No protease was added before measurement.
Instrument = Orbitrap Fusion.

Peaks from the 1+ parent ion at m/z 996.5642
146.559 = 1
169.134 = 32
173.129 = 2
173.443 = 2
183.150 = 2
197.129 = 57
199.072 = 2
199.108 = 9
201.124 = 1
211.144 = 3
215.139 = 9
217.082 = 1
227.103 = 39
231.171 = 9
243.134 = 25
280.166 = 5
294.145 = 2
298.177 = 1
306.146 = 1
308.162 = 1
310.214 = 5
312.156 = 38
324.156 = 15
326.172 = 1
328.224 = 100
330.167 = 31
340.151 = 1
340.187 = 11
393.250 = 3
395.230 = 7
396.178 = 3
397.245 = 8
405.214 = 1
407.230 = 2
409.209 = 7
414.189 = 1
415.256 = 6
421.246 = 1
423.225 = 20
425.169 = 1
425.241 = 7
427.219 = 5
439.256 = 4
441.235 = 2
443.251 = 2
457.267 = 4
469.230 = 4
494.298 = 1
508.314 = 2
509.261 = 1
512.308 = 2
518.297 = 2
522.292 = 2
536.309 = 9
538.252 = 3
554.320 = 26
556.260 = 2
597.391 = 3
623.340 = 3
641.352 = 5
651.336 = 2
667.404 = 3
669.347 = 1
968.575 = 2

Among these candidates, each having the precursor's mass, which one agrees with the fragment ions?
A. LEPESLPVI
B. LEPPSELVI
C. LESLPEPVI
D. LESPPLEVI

LESLPEPVI (C).

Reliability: 0.99
Ion assignments:
mz,ion
169.13,int. PV-CO
173.13,int. SL-CO
183.15,int. LP-CO
197.13,int. PV
199.07,int. ES-H2O
199.11,int. PE-CO
201.12,int. SL
211.14,int. LP
215.14,a2
217.08,int. ES
227.10,int. PE
231.17,y2
243.13,b2
280.17,int. SLP-H2O
298.18,int. SLP
306.15,int. PEP-H2O
308.16,int. EPV-H2O
310.21,y3-H2O
324.16,int. PEP
326.17,int. EPV
328.22,y3
330.17,b3
340.19,int. LPE
415.26,a4
423.23,int. PEPV
425.24,b4-H2O
427.22,int. ESLP
439.26,y4-H2O
443.25,b4
457.27,y4
522.29,b5-H2O
536.31,y5-H2O
554.32,y5
641.35,a6
651.34,b6-H2O
667.40,y6
669.35,b6